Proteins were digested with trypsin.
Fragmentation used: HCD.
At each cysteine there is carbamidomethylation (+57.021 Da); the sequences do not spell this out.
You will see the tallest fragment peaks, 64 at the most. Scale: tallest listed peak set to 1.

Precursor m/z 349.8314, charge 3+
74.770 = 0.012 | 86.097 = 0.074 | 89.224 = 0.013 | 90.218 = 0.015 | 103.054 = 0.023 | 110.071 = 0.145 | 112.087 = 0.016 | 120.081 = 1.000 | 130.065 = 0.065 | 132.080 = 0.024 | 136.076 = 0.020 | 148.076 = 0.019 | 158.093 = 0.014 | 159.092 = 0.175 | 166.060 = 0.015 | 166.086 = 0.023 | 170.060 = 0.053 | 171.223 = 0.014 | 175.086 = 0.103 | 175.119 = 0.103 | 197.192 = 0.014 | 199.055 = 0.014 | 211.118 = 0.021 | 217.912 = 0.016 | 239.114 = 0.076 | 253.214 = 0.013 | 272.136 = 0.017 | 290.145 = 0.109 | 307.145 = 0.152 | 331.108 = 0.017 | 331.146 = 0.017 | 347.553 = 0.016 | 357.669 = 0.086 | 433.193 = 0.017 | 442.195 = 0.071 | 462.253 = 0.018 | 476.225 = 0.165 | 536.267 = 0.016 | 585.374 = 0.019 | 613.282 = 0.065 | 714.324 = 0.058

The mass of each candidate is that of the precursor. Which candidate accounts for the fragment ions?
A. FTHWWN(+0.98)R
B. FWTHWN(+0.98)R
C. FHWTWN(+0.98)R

The answer is B, FWTHWN(+0.98)R. b and y ions with a match: 3 for A, 7 for B and 3 for C.

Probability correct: 99%
Marked peaks:
  110.071 immonium H
  112.087 immonium R-NH3
  120.081 immonium F
  158.093 y1-NH3
  159.092 immonium W
  175.119 y1
  211.118 internal TH-CO
  239.114 internal TH
  272.136 y2-H2O
  290.145 y2
  307.145 y4²⁺
  357.669 y5²⁺
  442.195 y6-NH3²⁺
  476.225 y3
  613.282 y4
  714.324 y5